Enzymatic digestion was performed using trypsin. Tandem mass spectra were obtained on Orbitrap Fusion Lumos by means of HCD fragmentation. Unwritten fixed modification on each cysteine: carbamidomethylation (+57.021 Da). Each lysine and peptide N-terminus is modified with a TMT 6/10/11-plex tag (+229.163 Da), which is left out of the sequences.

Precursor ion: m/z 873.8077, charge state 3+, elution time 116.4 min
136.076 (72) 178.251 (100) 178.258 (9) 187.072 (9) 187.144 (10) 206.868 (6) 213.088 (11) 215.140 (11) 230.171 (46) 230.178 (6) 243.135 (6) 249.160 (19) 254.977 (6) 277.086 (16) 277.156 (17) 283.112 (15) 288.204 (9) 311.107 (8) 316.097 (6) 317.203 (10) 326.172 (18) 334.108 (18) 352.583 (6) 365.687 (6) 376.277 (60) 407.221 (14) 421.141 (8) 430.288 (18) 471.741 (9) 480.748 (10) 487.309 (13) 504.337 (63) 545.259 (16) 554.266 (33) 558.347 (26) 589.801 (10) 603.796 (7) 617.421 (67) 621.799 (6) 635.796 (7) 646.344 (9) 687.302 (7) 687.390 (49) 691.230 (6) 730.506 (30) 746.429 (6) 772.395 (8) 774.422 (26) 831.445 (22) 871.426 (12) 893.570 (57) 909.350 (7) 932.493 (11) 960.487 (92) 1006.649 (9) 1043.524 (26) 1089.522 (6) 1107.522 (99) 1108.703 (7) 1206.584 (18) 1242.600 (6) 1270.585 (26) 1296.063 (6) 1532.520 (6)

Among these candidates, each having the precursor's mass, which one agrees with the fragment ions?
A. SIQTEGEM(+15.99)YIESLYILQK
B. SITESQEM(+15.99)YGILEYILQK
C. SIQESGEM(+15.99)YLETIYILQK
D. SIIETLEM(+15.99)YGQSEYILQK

The answer is C.

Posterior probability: 0.99
Ions assigned: 376.277 (y1); 504.337 (y2); 617.421 (y3); 730.506 (y4); 893.570 (y5); 1006.649 (y6); 317.203 (b1); 430.288 (b2); 558.347 (b3); 687.390 (b4); 774.422 (b5); 831.445 (b6); 960.487 (b7); 1107.522 (b8); 1270.585 (b9); 487.309 (y2-NH3); 1043.524 (b8-CH4SO); 1089.522 (b8-H2O); 1206.584 (b9-CH4SO); 746.429 (a5); 932.493 (a7); 1242.600 (a9); 187.072 (internal-GE); 187.144 (internal-TI-CO); 215.140 (internal-TI); 243.135 (internal-LE); 249.160 (internal-YL-CO); 277.086 (internal-EM(+15.99)); 277.156 (internal-YL); 283.112 (internal-M(+15.99)Y-CO); 311.107 (internal-M(+15.99)Y); 316.097 (internal-GEM(+15.99)-H2O); 334.108 (internal-GEM(+15.99)); 421.141 (internal-SGEM(+15.99)); 136.076 (immonium Y); 230.171 (cleaved tag)